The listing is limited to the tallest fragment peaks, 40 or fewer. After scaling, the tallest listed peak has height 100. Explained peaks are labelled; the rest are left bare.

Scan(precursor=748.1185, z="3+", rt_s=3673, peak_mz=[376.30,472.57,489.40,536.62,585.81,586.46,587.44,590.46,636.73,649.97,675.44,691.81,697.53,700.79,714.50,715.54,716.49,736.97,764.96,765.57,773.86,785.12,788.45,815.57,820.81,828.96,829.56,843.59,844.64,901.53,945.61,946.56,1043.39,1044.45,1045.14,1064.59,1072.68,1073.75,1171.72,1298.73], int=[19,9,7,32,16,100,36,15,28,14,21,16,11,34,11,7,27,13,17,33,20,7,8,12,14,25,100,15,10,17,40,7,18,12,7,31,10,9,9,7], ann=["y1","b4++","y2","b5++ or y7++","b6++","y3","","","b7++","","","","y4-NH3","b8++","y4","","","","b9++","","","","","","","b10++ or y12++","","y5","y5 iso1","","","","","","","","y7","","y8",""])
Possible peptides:
1. (tmt)-K(tmt)LNEQVTQEQPLK(tmt), probability 99%
Modifications: a TMT 6/10/11-plex tag on the N-terminus, a TMT 6/10/11-plex tag on K1 and a TMT 6/10/11-plex tag on K13 | Calculated monoisotopic mass: 2241.3301 Da | Matched intensity: 42% | Source protein: Protein RRP5 homolog (PDCD11, Q14690) | Protein positions: 122-134 | Neutral mass: 2241.334 Da | Stretches of unproven order: K1-E4

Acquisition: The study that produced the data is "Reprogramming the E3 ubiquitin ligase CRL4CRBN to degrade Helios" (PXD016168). The sample was taken from Homo sapiens. The sample: run type: fraction series; strain: Jurkat; material: cells; health: T-cell acute lymphoblastic leukemia cell line; time: 4 hours; tmt channels: vehicle (DMSO) x3, ALV1 1 µM, ALV2 1 µM; fraction: 15. Digestion: trypsin. Acquisition details: instrument Orbitrap Fusion Lumos, fragmentation CID. Fragment masses are of low resolution, good to about 0.5 m/z.